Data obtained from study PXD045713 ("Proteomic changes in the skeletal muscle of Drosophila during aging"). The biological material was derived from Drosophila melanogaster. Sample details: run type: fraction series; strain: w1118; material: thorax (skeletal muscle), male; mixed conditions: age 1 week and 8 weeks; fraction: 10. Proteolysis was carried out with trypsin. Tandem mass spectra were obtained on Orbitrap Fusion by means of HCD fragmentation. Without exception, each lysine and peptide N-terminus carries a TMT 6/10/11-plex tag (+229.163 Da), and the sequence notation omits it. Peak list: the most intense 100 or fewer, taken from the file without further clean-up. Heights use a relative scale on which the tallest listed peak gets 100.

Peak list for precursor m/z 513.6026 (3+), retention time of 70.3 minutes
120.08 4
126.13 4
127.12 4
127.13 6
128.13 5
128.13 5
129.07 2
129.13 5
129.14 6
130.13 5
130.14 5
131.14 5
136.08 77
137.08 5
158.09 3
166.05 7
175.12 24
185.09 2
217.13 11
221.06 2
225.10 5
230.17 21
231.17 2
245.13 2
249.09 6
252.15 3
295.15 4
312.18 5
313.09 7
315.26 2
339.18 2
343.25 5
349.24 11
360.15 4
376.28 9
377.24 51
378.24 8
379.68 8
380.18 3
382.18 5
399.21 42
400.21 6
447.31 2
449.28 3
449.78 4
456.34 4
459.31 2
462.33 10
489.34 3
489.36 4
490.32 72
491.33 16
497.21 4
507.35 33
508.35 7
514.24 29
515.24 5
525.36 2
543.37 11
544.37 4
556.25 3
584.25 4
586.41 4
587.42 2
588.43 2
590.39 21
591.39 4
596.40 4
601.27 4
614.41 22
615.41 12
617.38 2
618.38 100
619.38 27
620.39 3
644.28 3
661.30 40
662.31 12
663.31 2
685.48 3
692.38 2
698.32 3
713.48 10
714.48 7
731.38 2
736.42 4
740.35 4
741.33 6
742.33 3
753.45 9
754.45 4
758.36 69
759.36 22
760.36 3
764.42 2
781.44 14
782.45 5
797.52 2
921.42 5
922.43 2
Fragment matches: y1 175.12, y2 312.18, y3 399.21, y5 661.30, y6 758.36, y6²⁺ 379.68, y7 921.42, b1 377.24, b2 490.32, b3 618.38, b4 781.44, y1-NH3 158.09, y2-NH3 295.15, y3-NH3 382.18, y4-NH3 497.21, y5-NH3 644.28, y6-H2O 740.35, y6-NH3 741.33, b4-NH3 764.42, a1 349.24, a2 462.33, a3 590.39, a4 753.45, PF-CO internal 217.13, SH internal 225.10, PF internal 245.13, PFD internal 360.15, PFDSH internal 584.25, Imm-F 120.08, Imm-Y 136.08, whole tag 230.17, tag reporter 126.13, tag reporter 127.12, tag reporter 127.13, tag reporter 128.13, tag reporter 128.13, tag reporter 129.13, tag reporter 129.14, tag reporter 130.13, tag reporter 130.14, tag reporter 131.14, Imm-Y+i 137.08, whole tag+i 231.17, b1+i 378.24, y6²⁺+i 380.18, y3+i 400.21, b2+i 491.33, a3+i 591.39, b3+i 619.38, b3+2i 620.39, y5+i 662.31, y5+2i 663.31, y6-NH3+i 742.33, a4+i 754.45, y6+i 759.36, y6+2i 760.36, b4+i 782.45, y7+i 922.43
Match: FLQYPFDSHR 0.99
Elemental formula: C70[13C]4H104N17[15N]O18 | Precursor error: -1.4 ppm | Matched intensity: 77% | Bond coverage: 8 of 9 | From protein: RNA polymerase II-associated factor 1 homolog (atms, Q9VN55) | Position in protein: 47-56 | Measured neutral mass: 1537.786 Da